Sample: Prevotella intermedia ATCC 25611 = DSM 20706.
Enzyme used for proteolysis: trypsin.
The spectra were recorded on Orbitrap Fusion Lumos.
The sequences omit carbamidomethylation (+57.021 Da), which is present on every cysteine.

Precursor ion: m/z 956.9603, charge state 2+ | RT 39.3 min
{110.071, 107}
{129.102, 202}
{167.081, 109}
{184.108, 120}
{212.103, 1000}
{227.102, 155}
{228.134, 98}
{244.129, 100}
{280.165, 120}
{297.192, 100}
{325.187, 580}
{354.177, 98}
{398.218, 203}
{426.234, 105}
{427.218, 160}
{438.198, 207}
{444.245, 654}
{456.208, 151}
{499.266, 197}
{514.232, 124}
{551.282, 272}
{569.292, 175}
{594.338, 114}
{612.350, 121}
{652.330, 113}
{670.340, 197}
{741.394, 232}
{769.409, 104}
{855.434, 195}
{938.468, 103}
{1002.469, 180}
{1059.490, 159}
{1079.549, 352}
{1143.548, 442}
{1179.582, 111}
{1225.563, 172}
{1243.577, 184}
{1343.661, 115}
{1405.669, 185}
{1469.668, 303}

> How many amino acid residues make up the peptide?
17 residues.

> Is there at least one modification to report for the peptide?
Yes; oxidation on M8.

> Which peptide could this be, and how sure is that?
FLHTLENM(ox)GPSPEPNLT
Conf.: 99%

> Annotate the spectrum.
imm. H 110.071; PN-CO internal 184.108; PN internal 212.103; PE internal 227.102; NL internal 228.134; PNL internal 325.187; b3 398.218; y4-H2O 426.234; y4-NH3 427.218; PEPN internal 438.198; y4 444.245; b4 499.266; PEPNL internal 551.282; b5-H2O 594.338; b5 612.350; y6-H2O 652.330; y6 670.340; b6 741.394; b7 855.434; b8-CH4SO 938.468; b8 1002.469; b9 1059.490; b11-CH4SO 1179.582; b11-H2O 1225.563; b11 1243.577; b13-CH4SO 1405.669; b13 1469.668

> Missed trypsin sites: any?
None were missed.

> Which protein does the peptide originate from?
Formate acetyltransferase (pflB, A0A2G8I7X0), residues 349 to 365 (not unique: other genes encoding it, 2).